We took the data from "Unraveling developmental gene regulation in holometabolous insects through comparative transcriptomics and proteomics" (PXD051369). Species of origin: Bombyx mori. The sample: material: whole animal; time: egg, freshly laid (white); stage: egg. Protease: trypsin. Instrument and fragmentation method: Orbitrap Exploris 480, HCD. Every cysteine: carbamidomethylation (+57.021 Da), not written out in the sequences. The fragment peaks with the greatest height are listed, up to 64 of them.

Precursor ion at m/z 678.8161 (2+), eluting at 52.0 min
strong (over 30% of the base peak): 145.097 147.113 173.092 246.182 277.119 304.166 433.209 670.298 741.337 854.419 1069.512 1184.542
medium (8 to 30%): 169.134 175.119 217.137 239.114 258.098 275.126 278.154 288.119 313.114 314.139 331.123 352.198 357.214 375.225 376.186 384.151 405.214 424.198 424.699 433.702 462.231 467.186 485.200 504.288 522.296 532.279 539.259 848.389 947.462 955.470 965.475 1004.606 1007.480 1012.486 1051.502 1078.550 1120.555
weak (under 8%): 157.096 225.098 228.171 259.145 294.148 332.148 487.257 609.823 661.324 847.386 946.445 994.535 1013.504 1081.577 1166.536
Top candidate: TADGGTIAMSNYR (0.99)
Molecular formula: C55H89N17O21S | Theoretical neutral mass: 1355.6140 Da | Error: +2.7 ppm | Matched intensity: 39% | Bonds covered: 9 of 12 | Residues whose order the peaks leave open: T1-A2, S10-Y12
Identified fragments:
175.119 → y1
539.259 → y4
670.298 → y5
741.337 → y6
854.419 → y7
955.470 → y8
1012.486 → y9
1069.512 → y10
1184.542 → y11
173.092 → b2
288.119 → b3
1051.502 → y10-H2O
1166.536 → y11-H2O
384.151 → b5-H2O
485.200 → b6-H2O
145.097 → a2
331.123 → int(DGGT)